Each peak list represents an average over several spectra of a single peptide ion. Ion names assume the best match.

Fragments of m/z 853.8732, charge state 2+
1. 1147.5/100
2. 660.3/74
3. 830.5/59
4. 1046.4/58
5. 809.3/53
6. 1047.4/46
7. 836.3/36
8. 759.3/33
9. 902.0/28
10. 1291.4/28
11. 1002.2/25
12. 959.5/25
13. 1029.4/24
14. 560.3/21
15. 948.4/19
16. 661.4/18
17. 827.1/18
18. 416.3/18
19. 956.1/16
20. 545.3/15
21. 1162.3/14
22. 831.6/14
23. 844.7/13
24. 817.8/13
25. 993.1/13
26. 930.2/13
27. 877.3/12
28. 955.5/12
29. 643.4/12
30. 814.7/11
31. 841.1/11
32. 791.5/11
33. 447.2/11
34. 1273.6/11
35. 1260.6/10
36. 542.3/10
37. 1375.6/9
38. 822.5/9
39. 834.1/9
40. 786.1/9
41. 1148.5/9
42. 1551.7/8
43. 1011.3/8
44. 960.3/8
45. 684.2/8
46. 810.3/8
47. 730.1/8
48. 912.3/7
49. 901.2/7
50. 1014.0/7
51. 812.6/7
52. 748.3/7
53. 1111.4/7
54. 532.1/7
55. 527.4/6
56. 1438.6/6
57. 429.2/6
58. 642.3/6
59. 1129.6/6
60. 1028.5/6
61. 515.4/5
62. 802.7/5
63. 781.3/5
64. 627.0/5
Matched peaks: y3 416.3; y4 545.3; y5 660.3; y6 759.3; y7 830.5; y8 959.5; y9 1046.4; y10 1147.5; y11 1260.6; y12 1375.6; b4 447.2; b5 560.3; b7 748.3; b8 877.3; b9 948.4; b11 1162.3; b12 1291.4; b13 1438.6; b14 1551.7; y4-18 527.4; y5-18 642.3; y7-18 812.6; y9-18 1028.5; y10-18 1129.6; b4-18 429.2; b5-18 542.3; b6-18 643.4; b7-18 730.1; b10-18 1029.4; b12-18 1273.6; a5 532.1; precursor-18^2 844.7; y7 M+1 831.6; y10 M+1 1148.5
Interpretation: DSEDITSEAVDEFLH
Assignment confidence: 0.99
Matched intensity: 61%; Bond coverage: 12 of 14; Protein: Actin-depolymerizing factor gmf1 (gmf1, O13808); Residues whose order the peaks leave open: D1-E3

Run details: Sample origin: Schizosaccharomyces pombe. Fragmentation: CID. Fragment m/z values are accurate only to about 0.5.